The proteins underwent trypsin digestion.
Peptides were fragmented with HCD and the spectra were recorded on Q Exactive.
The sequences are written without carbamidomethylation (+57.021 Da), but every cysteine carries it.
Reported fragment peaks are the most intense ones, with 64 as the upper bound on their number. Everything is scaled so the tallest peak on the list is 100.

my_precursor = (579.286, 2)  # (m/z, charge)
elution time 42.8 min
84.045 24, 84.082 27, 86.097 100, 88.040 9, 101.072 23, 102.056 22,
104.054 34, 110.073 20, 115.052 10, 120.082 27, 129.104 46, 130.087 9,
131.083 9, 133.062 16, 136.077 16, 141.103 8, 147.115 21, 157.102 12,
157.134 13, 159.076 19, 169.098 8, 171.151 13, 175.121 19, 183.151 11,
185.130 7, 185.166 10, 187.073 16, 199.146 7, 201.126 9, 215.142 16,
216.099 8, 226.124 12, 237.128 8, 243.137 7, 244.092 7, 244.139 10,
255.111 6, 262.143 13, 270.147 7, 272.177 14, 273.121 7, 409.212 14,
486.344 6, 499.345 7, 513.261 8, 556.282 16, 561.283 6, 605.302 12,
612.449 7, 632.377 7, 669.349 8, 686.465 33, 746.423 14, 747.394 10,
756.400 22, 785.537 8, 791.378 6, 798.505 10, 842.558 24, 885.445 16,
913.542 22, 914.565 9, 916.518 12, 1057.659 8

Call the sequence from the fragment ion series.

The precursor is at m/z 579.286, its charge is 2+, and its neutral mass is 1156.557 Da.

Take water plus a proton (19.018) as the start and read the y series from the C-terminus:
y1 147.115: +128.097 = K
y2 262.143: +115.028 = D
y3 409.212: +147.069 = F
y4 556.282: +147.070 = F
y6 756.400: +200.118 = a gap that may be L/I + S, or T + V (this step gives no order)
y7 885.445: +129.045 = E
Last y ion to whole peptide (MH+): 272.12 = a gap, not read here

b series from the N-terminal end, starting value H+ (1.007):
b 115.052: +114.045 = a gap consistent with N, or G + G
b 273.121: +158.069 = a gap that may be A + S, or G + T (this step gives no order)

Together the steps give (114.045 Da)(158.069 Da)E(200.118 Da)FFDK, with each open stretch written as its mass.

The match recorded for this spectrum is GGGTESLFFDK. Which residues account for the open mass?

114.045 Da is GG, whose residues add up to 114.043.
158.069 Da is GT, whose residues add up to 158.069.
200.118 Da is SL, whose residues add up to 200.116.
Whole peptide: calculated 1156.540 Da, measured 1156.557.

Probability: 99%
Assigned peaks: 84.045 immonium E-H2O, 84.082 immonium K-NH3, 86.097 immonium L/I, 88.040 immonium D, 102.056 immonium E, 115.052 b_2, 120.082 immonium F, 129.104 y_1-H2O, 130.087 y_1-NH3, 147.115 y_1, 216.099 int GGT, 255.111 b_4-H2O, 262.143 y_2, 273.121 b_4, 409.212 y_3, 513.261 y_9-H2O^2, 556.282 y_4, 756.400 y_6, 885.445 y_7